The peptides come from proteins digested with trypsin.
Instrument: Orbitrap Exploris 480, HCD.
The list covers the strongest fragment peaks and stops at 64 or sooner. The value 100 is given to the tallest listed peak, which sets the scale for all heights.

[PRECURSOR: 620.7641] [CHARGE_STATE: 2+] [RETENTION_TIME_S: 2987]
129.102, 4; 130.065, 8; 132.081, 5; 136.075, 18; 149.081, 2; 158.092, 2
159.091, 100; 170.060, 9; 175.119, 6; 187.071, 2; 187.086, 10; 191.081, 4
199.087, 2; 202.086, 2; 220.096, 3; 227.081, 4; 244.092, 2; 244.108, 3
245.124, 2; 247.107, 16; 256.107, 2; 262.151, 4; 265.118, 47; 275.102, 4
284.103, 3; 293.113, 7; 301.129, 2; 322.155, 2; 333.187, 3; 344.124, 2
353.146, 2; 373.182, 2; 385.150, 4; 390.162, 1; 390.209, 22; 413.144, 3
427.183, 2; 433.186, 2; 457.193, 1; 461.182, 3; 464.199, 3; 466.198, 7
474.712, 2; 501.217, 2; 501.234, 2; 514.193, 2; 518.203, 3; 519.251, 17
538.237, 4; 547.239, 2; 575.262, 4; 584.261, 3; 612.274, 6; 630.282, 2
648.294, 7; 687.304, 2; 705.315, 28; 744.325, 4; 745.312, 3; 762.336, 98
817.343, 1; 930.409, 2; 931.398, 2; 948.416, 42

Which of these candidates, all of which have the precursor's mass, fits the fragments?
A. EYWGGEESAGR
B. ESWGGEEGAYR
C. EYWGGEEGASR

Final answer: C, EYWGGEEGASR.

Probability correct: 0.99
Matched peaks:
175.119: y1
262.151: y2
333.187: y3
390.209: y4
519.251: y5
648.294: y6
705.315: y7
762.336: y8
948.416: y9
474.712: y9^2
293.113: b2
158.092: y1-NH3
245.124: y2-NH3
373.182: y4-NH3
630.282: y6-H2O
687.304: y7-H2O
744.325: y8-H2O
745.312: y8-NH3
930.409: y9-H2O
931.398: y9-NH3
466.198: y9-NH3^2
547.239: y10-H2O^2
275.102: b2-H2O
461.182: b3-H2O
518.203: b4-H2O
265.118: a2
187.071: GE internal
244.092: GGE internal
244.108: WG internal
301.129: WGG internal
136.075: immonium Y
159.091: immonium W